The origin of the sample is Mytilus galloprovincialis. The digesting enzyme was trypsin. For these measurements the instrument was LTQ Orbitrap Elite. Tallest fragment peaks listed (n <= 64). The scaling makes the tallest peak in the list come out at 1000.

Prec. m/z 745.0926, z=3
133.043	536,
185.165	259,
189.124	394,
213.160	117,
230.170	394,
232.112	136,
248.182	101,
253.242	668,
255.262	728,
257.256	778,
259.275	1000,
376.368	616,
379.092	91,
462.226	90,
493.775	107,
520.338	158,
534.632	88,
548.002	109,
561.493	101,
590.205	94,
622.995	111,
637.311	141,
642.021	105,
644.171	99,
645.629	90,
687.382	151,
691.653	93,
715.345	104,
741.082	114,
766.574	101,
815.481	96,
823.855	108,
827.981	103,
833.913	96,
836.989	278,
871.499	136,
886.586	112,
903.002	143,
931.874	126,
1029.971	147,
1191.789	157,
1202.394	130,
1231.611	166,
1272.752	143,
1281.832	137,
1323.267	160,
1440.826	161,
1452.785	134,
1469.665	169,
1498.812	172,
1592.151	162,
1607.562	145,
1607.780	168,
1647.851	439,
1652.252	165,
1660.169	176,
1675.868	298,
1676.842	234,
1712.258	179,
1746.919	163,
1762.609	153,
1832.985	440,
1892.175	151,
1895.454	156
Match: EAEK[+229.1629]K[+229.1629]INSVGGTC[+57.0215]VLVA - uncertain, 55%
Measured neutral mass: 2232.256 Da
Ion assignments: 189.124 (y2); 687.382 (b4); 836.989 (b12^2); 1832.985 (b13); 1440.826 (b9-17); 827.981 (b12-18^2); 133.043 (Imm-C(cam)); 230.170 (tag ion)